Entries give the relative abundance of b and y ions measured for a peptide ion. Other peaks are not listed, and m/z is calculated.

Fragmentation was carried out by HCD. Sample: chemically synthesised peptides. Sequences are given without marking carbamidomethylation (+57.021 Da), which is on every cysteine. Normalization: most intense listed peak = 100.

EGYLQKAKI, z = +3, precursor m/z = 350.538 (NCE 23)
132.10 [10.0] (y1+)
230.17 [8.0] (y4++)
260.20 [5.0] (y2+)
294.20 [28.0] (y5++)
331.23 [11.0] (y3+)
350.74 [100.0] (y6++)
432.27 [24.0] (y7++)
459.33 [17.0] (y4+)
459.76 [14.0] (b8++)
460.78 [36.0] (y8++)
587.39 [19.0] (y5+)
700.47 [7.0] (y6+)

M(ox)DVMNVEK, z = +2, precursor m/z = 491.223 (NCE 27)
147.11 [28.0] (y1+)
263.07 [35.0] (b2+)
276.16 [18.0] (y2+)
360.19 [2.0] (y6++)
362.14 [43.0] (b3+)
375.22 [12.0] (y3+)
489.27 [38.0] (y4+)
493.18 [2.0] (b4+)
607.22 [4.0] (b5+)
620.31 [100.0] (y5+)
706.29 [9.0] (b6+)
719.38 [49.0] (y6+)
834.40 [30.0] (y7+)

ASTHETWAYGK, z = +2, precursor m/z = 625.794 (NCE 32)
147.11 [42.0] (y1+)
159.08 [9.0] (b2+)
204.13 [100.0] (y2+)
367.20 [59.0] (y3+)
397.18 [20.0] (b4+)
438.23 [26.0] (y4+)
496.24 [92.0] (y8++)
526.23 [27.0] (b5+)
546.76 [37.0] (y9++)
590.28 [28.0] (y10++)
624.31 [14.0] (y5+)
627.27 [19.0] (b6+)
725.36 [30.0] (y6+)
813.35 [18.0] (b7+)
854.40 [47.0] (y7+)
884.39 [33.0] (b8+)
991.46 [20.0] (y8+)
1047.45 [7.0] (b9+)
1092.51 [7.0] (y9+)
1104.47 [5.0] (b10+)

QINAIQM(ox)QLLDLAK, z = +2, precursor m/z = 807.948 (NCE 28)
147.11 [20.7] (y1+)
218.15 [35.9] (y2+)
242.15 [48.9] (b2+)
331.23 [29.3] (y3+)
356.19 [22.8] (b3+)
427.23 [54.3] (b4+)
446.26 [48.9] (y4+)
538.29 [13.0] (y9++)
540.31 [18.5] (b5+)
559.34 [28.3] (y5+)
594.84 [14.1] (y10++)
630.36 [8.7] (y11++)
668.37 [5.4] (b6+)
672.43 [18.5] (y6+)
687.38 [12.0] (y12++)
743.92 [3.3] (y13++)
800.49 [20.7] (y7+)
815.41 [6.5] (b7+)
943.47 [2.2] (b8+)
947.52 [45.7] (y8+)
1056.55 [4.3] (b9+)
1075.58 [100.0] (y9+)
1169.63 [2.2] (b10+)
1188.67 [41.3] (y10+)
1259.70 [21.7] (y11+)
1284.66 [4.3] (b11+)
1373.75 [51.1] (y12+)

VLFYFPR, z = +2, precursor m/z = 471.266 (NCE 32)
175.12 [4.0] (y1+)
213.16 [22.0] (b2+)
272.17 [7.0] (y2+)
360.23 [1.0] (b3+)
365.19 [1.0] (y5++)
419.24 [19.0] (y3+)
582.30 [39.0] (y4+)
729.37 [100.0] (y5+)
842.46 [14.0] (y6+)

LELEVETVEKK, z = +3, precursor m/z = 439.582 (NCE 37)
147.11 [18.0] (y1+)
243.13 [100.0] (b2+)
275.21 [42.0] (y2+)
356.22 [11.0] (b3+)
404.25 [25.0] (y3+)
416.74 [1.0] (y7++)
485.26 [6.0] (b4+)
503.32 [16.0] (y4+)
604.37 [33.0] (y5+)
733.41 [29.0] (y6+)
832.48 [25.0] (y7+)
961.52 [12.0] (y8+)

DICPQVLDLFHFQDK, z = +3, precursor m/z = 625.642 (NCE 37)
147.11 [20.0] (y1+)
229.12 [62.0] (b2+)
262.14 [37.0] (y2+)
337.67 [16.0] (y5++)
389.15 [21.0] (b3+)
390.20 [28.0] (y3+)
411.20 [10.0] (y6++)
467.74 [10.0] (y7++)
525.26 [12.0] (y8++)
537.27 [88.0] (y4+)
581.80 [15.0] (y9++)
631.33 [13.0] (y10++)
674.33 [100.0] (y5+)
713.33 [13.0] (b6+)
743.89 [18.0] (y12++)
821.39 [55.0] (y6+)
934.48 [45.0] (y7+)
1049.51 [64.0] (y8+)
1162.59 [82.0] (y9+)
1261.66 [49.0] (y10+)
1389.72 [7.0] (y11+)

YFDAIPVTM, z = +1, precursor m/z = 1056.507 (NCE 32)
150.06 [4.0] (y1+)
251.11 [55.0] (y2+)
311.14 [18.0] (b2+)
350.17 [4.0] (y3+)
426.17 [100.0] (b3+)
447.23 [86.0] (y4+)
497.20 [43.0] (b4+)
560.31 [5.0] (y5+)
610.29 [3.0] (b5+)

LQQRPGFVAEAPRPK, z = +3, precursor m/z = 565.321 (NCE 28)
147.11 [4.0] (y1+)
242.15 [28.0] (b2+)
244.17 [3.0] (y2+)
249.16 [5.0] (y4++)
263.66 [1.0] (b4++)
284.68 [9.0] (y5++)
340.70 [4.0] (b6++)
349.20 [4.0] (y6++)
370.21 [2.0] (b3+)
384.72 [20.0] (y7++)
414.23 [35.0] (b7++)
434.26 [7.0] (y8++)
463.76 [39.0] (b8++)
497.32 [63.0] (y4+)
499.28 [26.0] (b9++)
526.31 [8.0] (b4+)
563.80 [22.0] (b10++)
568.36 [41.0] (y5+)
584.83 [4.0] (y11++)
599.32 [8.0] (b11++)
662.88 [12.0] (y12++)
680.38 [4.0] (b6+)
697.40 [46.0] (y6+)
725.90 [4.0] (b13++)
726.91 [100.0] (y13++)
768.44 [55.0] (y7+)
790.94 [29.0] (y14++)
827.45 [28.0] (b7+)
867.50 [5.0] (y8+)
926.52 [15.0] (b8+)
997.56 [6.0] (b9+)
1126.60 [4.0] (b10+)
1197.64 [1.0] (b11+)

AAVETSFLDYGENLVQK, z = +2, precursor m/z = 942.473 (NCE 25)
143.08 [11.0] (b2+)
147.11 [25.0] (y1+)
242.15 [54.0] (b3+)
275.17 [67.0] (y2+)
371.19 [43.0] (b4+)
374.24 [45.0] (y3+)
472.24 [31.0] (b5+)
487.32 [17.0] (y4+)
559.27 [19.0] (b6+)
601.37 [27.0] (y5+)
663.34 [2.0] (y11++)
706.34 [18.0] (b7+)
706.86 [2.0] (y12++)
730.41 [14.0] (y6+)
757.38 [6.0] (y13++)
787.43 [77.0] (y7+)
819.42 [18.0] (b8+)
821.90 [8.0] (y14++)
871.44 [7.0] (y15++)
934.45 [18.0] (b9+)
950.49 [55.0] (y8+)
1065.52 [100.0] (y9+)
1097.52 [7.0] (b10+)
1154.54 [2.0] (b11+)
1178.61 [83.0] (y10+)
1283.58 [3.0] (b12+)
1325.67 [50.0] (y11+)
1397.62 [3.0] (b13+)
1412.71 [49.0] (y12+)
1510.71 [8.0] (b14+)
1513.75 [40.0] (y13+)
1609.77 [5.0] (b15+)
1642.80 [14.0] (y14+)
1737.83 [2.0] (b16+)

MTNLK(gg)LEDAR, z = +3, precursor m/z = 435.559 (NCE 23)
175.12 [3.0] (y1+)
233.10 [20.0] (b2+)
245.62 [3.0] (y4++)
246.16 [42.0] (y2+)
302.16 [16.0] (y5++)
347.14 [13.0] (b3+)
351.68 [24.0] (b5++)
361.18 [37.0] (y3+)
408.23 [5.0] (b6++)
423.23 [22.0] (y6++)
460.22 [22.0] (b4+)
472.75 [5.0] (b7++)
479.77 [27.0] (y7++)
490.23 [71.0] (y4+)
536.79 [30.0] (y8++)
587.31 [78.0] (y9++)
603.31 [100.0] (y5+)
702.36 [16.0] (b5+)
815.44 [3.0] (b6+)
845.45 [11.0] (y6+)
958.53 [4.0] (y7+)

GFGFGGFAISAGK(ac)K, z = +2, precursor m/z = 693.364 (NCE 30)
147.11 [6.0] (y1+)
205.10 [29.0] (b2+)
262.12 [45.0] (b3+)
317.22 [6.0] (y2+)
374.24 [17.0] (y3+)
409.19 [5.0] (b4+)
445.28 [14.0] (y4+)
466.21 [5.0] (b5+)
523.23 [3.0] (b6+)
532.31 [53.0] (y5+)
562.81 [5.0] (y11++)
591.32 [4.0] (y12++)
645.39 [31.0] (y6+)
664.85 [2.0] (y13++)
670.30 [2.0] (b7+)
716.43 [47.0] (y7+)
741.34 [3.0] (b8+)
854.42 [2.0] (b9+)
863.50 [20.0] (y8+)
920.52 [32.0] (y9+)
977.54 [100.0] (y10+)
1124.61 [11.0] (y11+)
1181.63 [25.0] (y12+)

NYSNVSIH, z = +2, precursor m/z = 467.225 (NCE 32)
156.08 [100.0] (y1+)
269.16 [25.3] (y2+)
278.11 [14.9] (b2+)
356.19 [37.9] (y3+)
365.15 [3.4] (b3+)
455.26 [16.1] (y4+)
569.30 [18.4] (y5+)
656.34 [55.2] (y6+)
819.40 [3.4] (y7+)

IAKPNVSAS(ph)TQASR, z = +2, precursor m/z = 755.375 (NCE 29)
175.12 [3.0] (y1+)
185.13 [6.0] (b2+)
262.15 [5.0] (y2+)
313.22 [16.0] (b3+)
333.19 [5.0] (y3+)
410.28 [4.0] (b4+)
461.25 [3.0] (y4+)
524.32 [2.0] (b5+)
562.29 [14.0] (y5+)
599.27 [32.0] (y11++)
623.39 [14.0] (b6+)
663.31 [54.0] (y12++)
698.83 [10.0] (y13++)
710.42 [3.0] (b7+)
729.29 [8.0] (y6+)
781.46 [3.0] (b8+)
800.33 [3.0] (y7+)
887.36 [19.0] (y8+)
986.43 [8.0] (y9+)
1197.53 [100.0] (y11+)